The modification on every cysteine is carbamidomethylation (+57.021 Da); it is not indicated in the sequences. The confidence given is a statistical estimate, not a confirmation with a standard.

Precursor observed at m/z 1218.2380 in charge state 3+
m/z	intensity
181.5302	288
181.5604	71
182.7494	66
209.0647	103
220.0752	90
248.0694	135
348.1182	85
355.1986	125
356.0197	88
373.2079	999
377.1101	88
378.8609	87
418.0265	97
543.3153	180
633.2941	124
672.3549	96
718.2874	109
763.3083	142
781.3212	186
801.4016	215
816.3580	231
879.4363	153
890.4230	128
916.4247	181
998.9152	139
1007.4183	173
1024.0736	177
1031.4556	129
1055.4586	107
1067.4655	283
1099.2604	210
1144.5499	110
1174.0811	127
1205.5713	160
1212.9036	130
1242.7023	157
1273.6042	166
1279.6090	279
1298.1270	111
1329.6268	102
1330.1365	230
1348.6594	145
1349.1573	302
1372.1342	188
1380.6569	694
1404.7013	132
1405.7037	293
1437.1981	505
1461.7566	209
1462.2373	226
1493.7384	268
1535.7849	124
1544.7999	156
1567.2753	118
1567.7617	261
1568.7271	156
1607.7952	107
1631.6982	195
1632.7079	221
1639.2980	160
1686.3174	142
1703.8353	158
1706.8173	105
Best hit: CSEGSFLLTTFPRPVTVEPM[Oxidation]DQLDDEEGLPEK
ID confidence: 90%
PTMs: oxidation on M20 | Chemical formula: C158H246N38O57S2 | Monoisotopic mass: 3651.6960 Da | Organism: Homo sapiens | Precursor neutral mass: 3651.692 Da
Peak identities: {"220.0752": "a2", "248.0694": "b2", "355.1986": "y3-H2O", "373.2079": "y3", "377.1101": "b3", "543.3153": "y5", "672.3549": "y6", "763.3083": "b7-H2O", "781.3212": "b7", "801.4016": "y7", "816.3580": "y14(2+)", "916.4247": "y8", "1031.4556": "y9", "1144.5499": "y10", "1205.5713": "y21(2+)", "1329.6268": "y23(2+)", "1330.1365": "y23(2+) iso1", "1631.6982": "y14", "1632.7079": "y14 iso1"}

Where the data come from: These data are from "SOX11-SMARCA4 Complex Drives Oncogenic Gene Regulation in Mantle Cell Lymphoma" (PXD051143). Sampled organism(s): Homo sapiens. Sample conditions: strain: JVM2; material: nuclear protein extract; genotype: BioID2-SOX11 fusion; treatment: doxycycline 0.1 ug/mL and biotin 50 uM; time: 24 h; extract: streptavidin pull-down of biotinylated proteins. enzyme=trypsin. The fragmentation method was HCD, and the measurements were made on Orbitrap Fusion Lumos.